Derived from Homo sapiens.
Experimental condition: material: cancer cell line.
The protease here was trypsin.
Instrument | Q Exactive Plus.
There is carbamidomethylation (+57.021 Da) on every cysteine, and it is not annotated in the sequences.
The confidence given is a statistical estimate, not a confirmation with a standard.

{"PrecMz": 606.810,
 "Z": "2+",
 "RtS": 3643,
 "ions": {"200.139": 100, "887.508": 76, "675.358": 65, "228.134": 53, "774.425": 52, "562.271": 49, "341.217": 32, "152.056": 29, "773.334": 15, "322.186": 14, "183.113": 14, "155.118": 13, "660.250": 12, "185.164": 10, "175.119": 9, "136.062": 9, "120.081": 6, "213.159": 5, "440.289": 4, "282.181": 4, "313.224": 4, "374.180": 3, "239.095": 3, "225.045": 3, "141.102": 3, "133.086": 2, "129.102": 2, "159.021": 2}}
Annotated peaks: 175.119 = y_1 +R, 322.186 = y_2 +F, 660.250 = y_5 +GNS[Phospho], 773.334 = y_6 +L, 228.134 = b_2 +NI, 341.217 = b_3 +L, 440.289 = b_4 +V, 562.271 = y_5-H3PO4, 675.358 = y_6-H3PO4, 774.425 = y_7-H3PO4, 887.508 = y_8-H3PO4, 200.139 = a_2, 313.224 = a_3, 185.164 = internal LV-CO, 213.159 = internal LV, 120.081 = immonium F
Call: NILVLGNS[Phospho]FR
Posterior probability: 99%
PTMs: phosphorylation on S8
Theoretical neutral mass: 1211.6064 Da
Cleavages seen: 6 of 9
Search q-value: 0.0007
Source protein: Zinc finger protein 407 (ZNF407, Q9C0G0)
Position in protein: 419-428
Protein's organism: Homo sapiens
Precursor neutral mass: 1211.605 Da